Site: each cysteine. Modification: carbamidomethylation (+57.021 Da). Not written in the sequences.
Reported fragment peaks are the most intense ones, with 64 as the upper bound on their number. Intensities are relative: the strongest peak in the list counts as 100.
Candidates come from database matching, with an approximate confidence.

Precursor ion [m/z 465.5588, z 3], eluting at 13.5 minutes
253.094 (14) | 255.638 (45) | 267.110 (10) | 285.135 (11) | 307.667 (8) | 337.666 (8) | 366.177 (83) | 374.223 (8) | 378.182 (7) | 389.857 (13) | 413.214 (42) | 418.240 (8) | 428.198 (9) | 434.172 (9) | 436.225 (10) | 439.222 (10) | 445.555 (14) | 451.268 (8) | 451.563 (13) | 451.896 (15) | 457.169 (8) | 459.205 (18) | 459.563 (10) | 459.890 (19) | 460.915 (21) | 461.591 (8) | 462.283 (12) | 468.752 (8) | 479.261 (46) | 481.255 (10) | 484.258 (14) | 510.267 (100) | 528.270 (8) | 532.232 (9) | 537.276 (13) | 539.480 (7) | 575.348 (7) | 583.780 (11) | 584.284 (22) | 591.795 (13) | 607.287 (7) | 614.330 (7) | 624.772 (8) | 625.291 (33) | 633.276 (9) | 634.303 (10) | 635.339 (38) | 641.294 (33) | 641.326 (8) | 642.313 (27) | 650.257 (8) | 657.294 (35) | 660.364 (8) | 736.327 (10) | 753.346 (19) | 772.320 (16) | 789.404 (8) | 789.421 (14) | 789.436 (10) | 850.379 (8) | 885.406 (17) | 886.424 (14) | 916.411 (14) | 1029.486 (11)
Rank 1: IDHLYQDPHEK [99%]
Elemental formula: C62H91N17O20; Error: -5.8 ppm; Matched intensity: 52%; Cleavages seen: 8 of 10; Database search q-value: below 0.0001; Stretches of unproven order: H9-K11
Assigned peaks: 253.094 int DH, 255.638 y4²⁺, 267.110 int HE, 366.177 b3, 413.214 y3, 451.268 a4, 459.563 parent-H2O³⁺, 459.890 parent-NH3³⁺, 479.261 b4, 510.267 y4, 583.780 y9²⁺, 607.287 y5-H2O, 614.330 a5, 625.291 y5, 641.294 y10²⁺, 642.313 b5, 736.327 y6-NH3, 753.346 y6, 885.406 b7, 916.411 y7, 1029.486 y8

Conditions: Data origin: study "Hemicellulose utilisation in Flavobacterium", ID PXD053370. The biological material was derived from Flavobacterium sp. F52. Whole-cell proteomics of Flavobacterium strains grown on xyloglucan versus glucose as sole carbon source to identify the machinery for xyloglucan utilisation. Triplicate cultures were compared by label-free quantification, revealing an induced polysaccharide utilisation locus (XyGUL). The sample: strain: DSM2064 (UW101); material: whole cells; medium: minimal A medium with glucose. The proteins underwent trypsin digestion. Mass spectrometer used: Orbitrap Fusion.